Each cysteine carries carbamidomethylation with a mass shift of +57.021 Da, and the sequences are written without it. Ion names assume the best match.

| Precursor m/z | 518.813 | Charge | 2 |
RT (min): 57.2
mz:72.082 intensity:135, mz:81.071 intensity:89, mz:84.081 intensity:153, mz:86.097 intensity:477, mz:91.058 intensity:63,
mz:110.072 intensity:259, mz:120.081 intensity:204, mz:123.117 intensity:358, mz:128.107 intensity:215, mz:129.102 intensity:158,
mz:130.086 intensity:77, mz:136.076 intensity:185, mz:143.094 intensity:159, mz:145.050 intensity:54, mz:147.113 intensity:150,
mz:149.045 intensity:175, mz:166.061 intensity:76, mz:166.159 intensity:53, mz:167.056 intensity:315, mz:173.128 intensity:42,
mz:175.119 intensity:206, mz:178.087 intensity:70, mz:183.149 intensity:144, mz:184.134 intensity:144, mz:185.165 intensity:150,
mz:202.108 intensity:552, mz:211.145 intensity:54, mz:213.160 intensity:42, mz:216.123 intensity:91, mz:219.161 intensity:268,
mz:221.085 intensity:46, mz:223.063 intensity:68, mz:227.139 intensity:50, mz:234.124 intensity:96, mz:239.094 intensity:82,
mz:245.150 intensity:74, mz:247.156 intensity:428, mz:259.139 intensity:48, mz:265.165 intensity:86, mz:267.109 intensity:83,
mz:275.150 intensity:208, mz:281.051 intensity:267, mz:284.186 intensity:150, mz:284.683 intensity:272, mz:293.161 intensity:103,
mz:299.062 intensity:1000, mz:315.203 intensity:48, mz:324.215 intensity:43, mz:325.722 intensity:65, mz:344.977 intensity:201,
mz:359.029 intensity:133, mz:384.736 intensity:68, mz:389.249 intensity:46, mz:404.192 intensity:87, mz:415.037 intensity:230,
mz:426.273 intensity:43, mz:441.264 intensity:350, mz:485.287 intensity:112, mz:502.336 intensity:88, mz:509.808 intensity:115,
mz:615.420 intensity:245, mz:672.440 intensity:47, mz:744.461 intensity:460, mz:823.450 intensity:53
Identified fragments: 175.119 is y1 +R, 389.249 is y3 +IT, 502.336 is y4 +I, 615.420 is y5 +L, 744.461 is y6 +E, 441.264 is y7^2 +H, 293.161 is b2 +[+42.0106]-LH, 259.139 is y2-17, 275.150 is b2-18, 404.192 is b3-18, 128.107 is a1, 265.165 is a2, 509.808 is precursor-18^2, 86.097 is Imm-L/I, 110.072 is Imm-H
Top hit: [+42.0106]-LHELIITR
Match confidence: highly likely, 85%
PTMs: acetylation on the N-terminus | Share of listed intensity explained: 28% | Backbone bonds with an ion: 6 of 7 | Source protein: Calpain-1 catalytic subunit (Capn1, O35350) | Residues whose order the peaks leave open: I6-T7

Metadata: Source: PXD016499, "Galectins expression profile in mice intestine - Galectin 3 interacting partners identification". The material is from Mus musculus. Sample conditions: strain: C57BL/6; material: jejunum enterocytes. The enzyme used for digestion was trypsin. Ions fragmented via HCD.